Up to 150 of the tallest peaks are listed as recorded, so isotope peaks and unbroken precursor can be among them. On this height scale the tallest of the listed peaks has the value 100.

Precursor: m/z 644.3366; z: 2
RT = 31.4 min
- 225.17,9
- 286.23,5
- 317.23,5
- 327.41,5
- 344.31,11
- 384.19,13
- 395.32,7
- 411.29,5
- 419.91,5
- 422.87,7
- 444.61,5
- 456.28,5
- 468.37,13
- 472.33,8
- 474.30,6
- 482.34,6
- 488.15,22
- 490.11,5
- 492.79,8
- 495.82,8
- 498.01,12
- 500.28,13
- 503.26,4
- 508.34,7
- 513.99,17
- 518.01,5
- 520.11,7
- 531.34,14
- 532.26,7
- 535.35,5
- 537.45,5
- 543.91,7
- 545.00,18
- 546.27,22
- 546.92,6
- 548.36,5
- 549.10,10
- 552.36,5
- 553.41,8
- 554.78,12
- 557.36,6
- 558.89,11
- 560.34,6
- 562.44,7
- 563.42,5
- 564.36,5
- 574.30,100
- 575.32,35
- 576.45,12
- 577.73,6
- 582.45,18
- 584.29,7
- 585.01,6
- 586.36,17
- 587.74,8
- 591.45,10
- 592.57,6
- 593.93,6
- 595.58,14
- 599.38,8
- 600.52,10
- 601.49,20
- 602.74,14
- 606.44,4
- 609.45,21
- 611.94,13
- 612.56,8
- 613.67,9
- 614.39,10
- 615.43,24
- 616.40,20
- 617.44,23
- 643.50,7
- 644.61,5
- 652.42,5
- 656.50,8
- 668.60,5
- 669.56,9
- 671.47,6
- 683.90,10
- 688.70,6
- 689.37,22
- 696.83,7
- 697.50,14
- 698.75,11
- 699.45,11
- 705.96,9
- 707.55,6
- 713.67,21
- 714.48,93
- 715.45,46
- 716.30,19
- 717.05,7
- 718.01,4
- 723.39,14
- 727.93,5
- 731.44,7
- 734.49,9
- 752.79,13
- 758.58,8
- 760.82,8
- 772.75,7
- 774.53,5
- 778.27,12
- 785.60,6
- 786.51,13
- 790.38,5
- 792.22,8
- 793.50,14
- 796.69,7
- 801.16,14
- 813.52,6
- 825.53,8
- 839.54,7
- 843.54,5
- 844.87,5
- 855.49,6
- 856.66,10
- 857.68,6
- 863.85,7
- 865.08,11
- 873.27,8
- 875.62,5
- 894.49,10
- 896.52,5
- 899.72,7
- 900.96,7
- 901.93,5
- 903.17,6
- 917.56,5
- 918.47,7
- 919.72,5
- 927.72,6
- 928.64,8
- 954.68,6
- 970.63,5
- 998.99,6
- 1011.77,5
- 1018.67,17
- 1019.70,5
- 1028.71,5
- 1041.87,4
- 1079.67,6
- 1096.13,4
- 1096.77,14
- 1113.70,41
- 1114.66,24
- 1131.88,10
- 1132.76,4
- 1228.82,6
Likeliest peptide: RITVEDAAAADR
Confidence: 0.98
Modifications: none
Calculated monoisotopic mass: 1286.6579 Da
Precursor error: +0.6 ppm
Cleavages seen: 8 of 11
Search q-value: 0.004
Protein match: DNA gyrase subunit B (gyrB, D4GZ01)
Species: Haloferax volcanii
Neutral mass: 1286.659 Da
Residues whose order the peaks leave open: R1-I2, V4-E5, A10-D11
Peak labels:
- y5, 503.26
- y6, 574.30
- y7, 689.37
- y9, 917.56
- y10, 1018.67
- b5, 599.38
- b6, 714.48
- b7, 785.60
- b8, 856.66
- b9, 927.72
- b11, 1113.70
- y3-NH3, 344.31
- y7-H2O, 671.47
- b5-NH3, 582.45
- b6-NH3, 697.50
- b8-NH3, 839.54
- y6 isotope, 575.32
- b6 isotope, 715.45
- b8 isotope, 857.68
- y10 isotope, 1019.70
- b11 isotope, 1114.66

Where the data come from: The sample was prepared from Haloferax volcanii. Sample details: material: cytoplasmic extract, nickel affinity eluate; extract: His6-tag co-affinity isolation, tryptic digest. The protease used was trypsin. Recorded with CID fragmentation (instrument: LTQ Orbitrap Velos). MS2 resolution: low (0.5 m/z tolerance).